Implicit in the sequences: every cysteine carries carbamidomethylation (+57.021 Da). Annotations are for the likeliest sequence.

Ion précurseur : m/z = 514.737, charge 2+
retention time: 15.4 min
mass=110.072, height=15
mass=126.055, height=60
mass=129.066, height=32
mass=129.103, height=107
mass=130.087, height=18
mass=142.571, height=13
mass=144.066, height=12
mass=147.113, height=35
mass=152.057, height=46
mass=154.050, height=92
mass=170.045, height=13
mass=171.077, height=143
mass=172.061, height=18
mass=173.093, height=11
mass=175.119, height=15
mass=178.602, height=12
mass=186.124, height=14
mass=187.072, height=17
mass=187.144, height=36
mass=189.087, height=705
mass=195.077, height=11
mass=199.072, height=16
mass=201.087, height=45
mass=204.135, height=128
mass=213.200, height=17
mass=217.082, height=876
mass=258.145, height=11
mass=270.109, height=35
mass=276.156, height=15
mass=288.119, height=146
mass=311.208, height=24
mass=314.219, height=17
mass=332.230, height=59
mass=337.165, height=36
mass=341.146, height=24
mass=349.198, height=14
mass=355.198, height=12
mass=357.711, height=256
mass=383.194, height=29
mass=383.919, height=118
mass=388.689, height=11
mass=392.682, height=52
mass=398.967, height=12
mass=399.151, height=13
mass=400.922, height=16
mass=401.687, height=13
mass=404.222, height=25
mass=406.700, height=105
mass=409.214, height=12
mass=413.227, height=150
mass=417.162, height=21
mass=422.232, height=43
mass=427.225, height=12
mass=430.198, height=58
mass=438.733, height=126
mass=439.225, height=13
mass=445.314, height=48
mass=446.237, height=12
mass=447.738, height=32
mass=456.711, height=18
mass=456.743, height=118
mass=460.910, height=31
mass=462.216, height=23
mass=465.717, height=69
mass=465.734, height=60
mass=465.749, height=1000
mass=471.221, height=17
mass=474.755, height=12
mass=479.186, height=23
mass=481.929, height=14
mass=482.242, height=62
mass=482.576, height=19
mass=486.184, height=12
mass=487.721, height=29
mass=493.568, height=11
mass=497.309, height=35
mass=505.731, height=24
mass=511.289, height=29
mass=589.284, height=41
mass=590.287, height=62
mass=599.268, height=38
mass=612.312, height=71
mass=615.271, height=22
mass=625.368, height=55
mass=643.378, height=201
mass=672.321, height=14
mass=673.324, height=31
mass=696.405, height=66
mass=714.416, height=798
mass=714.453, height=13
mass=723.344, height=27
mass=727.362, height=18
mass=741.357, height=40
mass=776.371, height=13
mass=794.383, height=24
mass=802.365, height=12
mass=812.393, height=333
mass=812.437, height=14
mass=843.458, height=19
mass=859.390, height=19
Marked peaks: y(1) at 147.113 | y(2) at 204.135 | y(3) at 332.230 | y(4) at 445.314 | y(5) at 612.312 | y(6) at 741.357 | y(7) at 812.393 | y(7)++ at 406.700 | y(8)++ at 471.221 | b(2) at 217.082 | b(3) at 288.119 | b(4) at 417.162 | y(1)-H2O at 129.103 | y(1)-NH3 at 130.087 | y(2)-H2O at 186.124 | y(3)-H2O at 314.219 | y(6)-H3PO4 at 643.378 | y(6)-H2O at 723.344 | y(7)-H3PO4 at 714.416 | y(7)-H2O at 794.383 | y(7)-H3PO4++ at 357.711 | y(8)-H3PO4 at 843.458 | y(8)-H3PO4++ at 422.232 | y(8)-H2O++ at 462.216 | b(2)-H2O at 199.072 | b(3)-H2O at 270.109 | b(4)-H2O at 399.151 | b(5)-H3PO4 at 486.184 | b(6)-H3PO4 at 599.268 | b(7)-H3PO4 at 727.362 | a(2) at 189.087 | precursor-H3PO4++ at 465.749 | precursor-H2O++ at 505.731 | internal EA-CO at 173.093 | internal EA at 201.087
Best candidate: SEAES(ph)LKGK
Conf.: 0.99
PTMs: phosphorylation on S5 | Formula: C39H70N11O19P | Share of listed intensity explained: 70% | Bonds covered: 8 of 8 | Protein: Guanine nucleotide-binding protein subunit beta-5 (GNB5, O14775) | Taxon: Homo sapiens | Observed mass: 1027.459 Da

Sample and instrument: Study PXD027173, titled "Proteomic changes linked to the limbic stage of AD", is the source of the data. Organism(s): Homo sapiens. Digestion protease: trypsin. The mass spectrometer used was Q Exactive HF, with HCD as the fragmentation method.